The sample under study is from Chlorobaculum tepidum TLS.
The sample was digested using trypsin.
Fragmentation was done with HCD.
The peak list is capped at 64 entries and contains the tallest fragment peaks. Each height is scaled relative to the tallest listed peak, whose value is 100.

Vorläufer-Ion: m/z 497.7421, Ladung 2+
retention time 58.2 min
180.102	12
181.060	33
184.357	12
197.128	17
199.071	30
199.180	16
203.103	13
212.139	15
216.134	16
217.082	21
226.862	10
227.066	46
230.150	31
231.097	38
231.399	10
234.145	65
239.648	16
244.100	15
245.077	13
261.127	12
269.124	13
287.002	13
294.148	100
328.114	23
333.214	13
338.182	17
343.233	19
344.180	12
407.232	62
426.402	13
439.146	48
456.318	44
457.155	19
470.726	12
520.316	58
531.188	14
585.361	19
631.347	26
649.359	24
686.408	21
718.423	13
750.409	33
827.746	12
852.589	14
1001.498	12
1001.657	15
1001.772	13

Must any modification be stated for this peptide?
Yes (oxidation on M7).

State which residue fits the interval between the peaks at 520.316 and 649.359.
Between the peaks lies a gap of 129.043, matching glutamate (E), for which the residue mass is 129.043.

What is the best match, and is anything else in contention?
* EDTELLM[Oxidation]K (99%)

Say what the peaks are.
- a(2), 217.08
- b(2)-H2O, 227.07
- y(2)-CH4SO, 230.15
- b(2), 245.08
- y(2), 294.15
- b(3)-H2O, 328.11
- y(3)-CH4SO, 343.23
- int(TEL), 344.18
- y(3), 407.23
- y(4)-CH4SO, 456.32
- b(4)-H2O, 457.16
- y(4), 520.32
- y(5)-CH4SO, 585.36
- y(5)-H2O, 631.35
- y(5), 649.36
- y(6)-CH4SO, 686.41
- y(6), 750.41